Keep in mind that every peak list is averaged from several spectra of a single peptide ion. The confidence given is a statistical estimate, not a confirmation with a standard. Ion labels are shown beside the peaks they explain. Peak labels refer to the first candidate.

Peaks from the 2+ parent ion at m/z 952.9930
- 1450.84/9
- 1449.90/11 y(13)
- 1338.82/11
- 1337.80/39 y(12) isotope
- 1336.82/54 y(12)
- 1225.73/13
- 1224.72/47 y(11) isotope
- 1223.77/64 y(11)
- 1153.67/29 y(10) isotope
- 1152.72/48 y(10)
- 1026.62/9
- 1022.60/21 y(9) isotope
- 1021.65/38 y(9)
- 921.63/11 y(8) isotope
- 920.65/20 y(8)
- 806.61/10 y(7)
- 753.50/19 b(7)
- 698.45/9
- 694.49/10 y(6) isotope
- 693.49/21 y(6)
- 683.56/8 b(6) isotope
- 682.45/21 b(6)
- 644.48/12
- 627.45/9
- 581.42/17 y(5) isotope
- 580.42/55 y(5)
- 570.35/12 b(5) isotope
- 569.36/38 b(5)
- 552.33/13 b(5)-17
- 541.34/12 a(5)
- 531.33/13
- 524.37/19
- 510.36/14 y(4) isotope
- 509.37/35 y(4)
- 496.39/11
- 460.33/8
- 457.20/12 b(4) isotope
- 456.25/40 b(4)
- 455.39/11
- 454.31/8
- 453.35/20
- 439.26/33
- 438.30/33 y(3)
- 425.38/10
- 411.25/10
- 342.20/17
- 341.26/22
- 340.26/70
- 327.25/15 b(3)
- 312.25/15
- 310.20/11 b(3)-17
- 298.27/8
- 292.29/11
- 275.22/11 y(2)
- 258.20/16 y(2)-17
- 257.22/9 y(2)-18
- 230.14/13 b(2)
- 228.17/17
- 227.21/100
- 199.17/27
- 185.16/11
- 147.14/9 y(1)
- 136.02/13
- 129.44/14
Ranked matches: {"NDPEILAMTNLIAAYQK": "high"}
Mods: none
Molecular formula: C84H137N21O27S
Calculated mass: 1903.9713 Da
Cleavages seen: 15 of 16
Order not fixed by the main ion series: N1-D2

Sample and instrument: The sample was sourced from Zea mays. The fragments were produced by HCD. Fragments were measured at unit resolution, so match them within 0.5 m/z.